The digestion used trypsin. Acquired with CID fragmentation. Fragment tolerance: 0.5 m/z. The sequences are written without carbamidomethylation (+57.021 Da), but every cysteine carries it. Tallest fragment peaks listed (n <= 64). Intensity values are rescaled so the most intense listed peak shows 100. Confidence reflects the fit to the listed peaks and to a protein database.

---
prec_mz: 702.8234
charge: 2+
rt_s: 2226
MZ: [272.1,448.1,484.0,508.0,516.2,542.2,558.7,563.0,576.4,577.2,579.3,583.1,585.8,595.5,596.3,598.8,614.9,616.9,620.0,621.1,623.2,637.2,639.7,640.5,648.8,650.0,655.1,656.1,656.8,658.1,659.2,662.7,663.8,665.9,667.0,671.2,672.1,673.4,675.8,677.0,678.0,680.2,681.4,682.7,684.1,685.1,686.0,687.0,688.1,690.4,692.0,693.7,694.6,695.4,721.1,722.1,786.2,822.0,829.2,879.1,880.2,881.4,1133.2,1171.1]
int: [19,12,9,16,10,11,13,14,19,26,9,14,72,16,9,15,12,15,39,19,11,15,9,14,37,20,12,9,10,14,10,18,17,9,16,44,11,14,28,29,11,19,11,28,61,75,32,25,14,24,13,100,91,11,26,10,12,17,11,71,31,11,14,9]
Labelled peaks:
448.1	y4+
563.0	y5+
620.0	y6+
721.1	y7+
822.0	y8+
879.1	y9+
542.2	y11++
585.8	y12++
583.1	b6+
684.1	b7+
508.0	b5-H2O+
693.7	precursor-H2O++
621.1	y6+ M+1
722.1	y7+ M+1
880.2	y9+ M+1
Best match: SFSGFGTTGDTTAR, 99%
Elemental formula: C59H89N17O23
Calculated mass: 1403.6317 Da
Precursor mass error: +0.4 ppm
Explained intensity: 36%
Cleavages seen: 8 of 13
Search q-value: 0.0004
Precursor neutral mass: 1403.632 Da